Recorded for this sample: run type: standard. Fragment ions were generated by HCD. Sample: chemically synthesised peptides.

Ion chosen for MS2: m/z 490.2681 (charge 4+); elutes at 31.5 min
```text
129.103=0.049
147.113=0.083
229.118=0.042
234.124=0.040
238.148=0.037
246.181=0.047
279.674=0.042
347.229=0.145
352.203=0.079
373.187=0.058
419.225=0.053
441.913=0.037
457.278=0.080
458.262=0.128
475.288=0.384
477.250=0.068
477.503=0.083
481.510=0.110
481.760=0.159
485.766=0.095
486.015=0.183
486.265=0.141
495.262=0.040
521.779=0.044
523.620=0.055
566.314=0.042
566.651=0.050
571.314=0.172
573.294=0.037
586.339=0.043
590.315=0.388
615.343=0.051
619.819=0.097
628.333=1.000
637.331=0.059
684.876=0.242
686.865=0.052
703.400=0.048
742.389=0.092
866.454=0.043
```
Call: NFKPVVYHGVNLDQTVK (99%)
Modifications: none; Calculated monoisotopic mass: 1957.0421 Da; Precursor mass error: +0.6 ppm; Intensity explained: 88%; Bonds covered: 13 of 16; Observed mass: 1957.043 Da; Order taken from the database: P4-V5, Y7-G9
Assignments:
```text
129.103=0.049 = y1-H2O
147.113=0.083 = y1
229.118=0.042 = LD internal
234.124=0.040 = a2
238.148=0.037 = y4(2+)
246.181=0.047 = y2
279.674=0.042 = ?
347.229=0.145 = y3
352.203=0.079 = y6(2+)
373.187=0.058 = b3-NH3
419.225=0.053 = b11(3+)
441.913=0.037 = ?
457.278=0.080 = y4-H2O
458.262=0.128 = y4-NH3
475.288=0.384 = y4
477.250=0.068 = ?
477.503=0.083 = ?
481.510=0.110 = ?
481.760=0.159 = ?
485.766=0.095 = precursor-H2O(4+)
486.015=0.183 = precursor-NH3(4+)
486.265=0.141 = precursor-NH3(4+) isotope
495.262=0.040 = b13(3+)
521.779=0.044 = b9(2+)
523.620=0.055 = y14(3+)
566.314=0.042 = y15(3+)
566.651=0.050 = y15(3+) isotope
571.314=0.172 = b10(2+)
573.294=0.037 = y5-NH3
586.339=0.043 = b5
590.315=0.388 = y5
615.343=0.051 = y16(3+)
619.819=0.097 = b11-NH3(2+)
628.333=1.000 = b11(2+)
637.331=0.059 = y11(2+)
684.876=0.242 = b12(2+)
686.865=0.052 = y12(2+)
703.400=0.048 = y6
742.389=0.092 = b13(2+)
866.454=0.043 = ?
```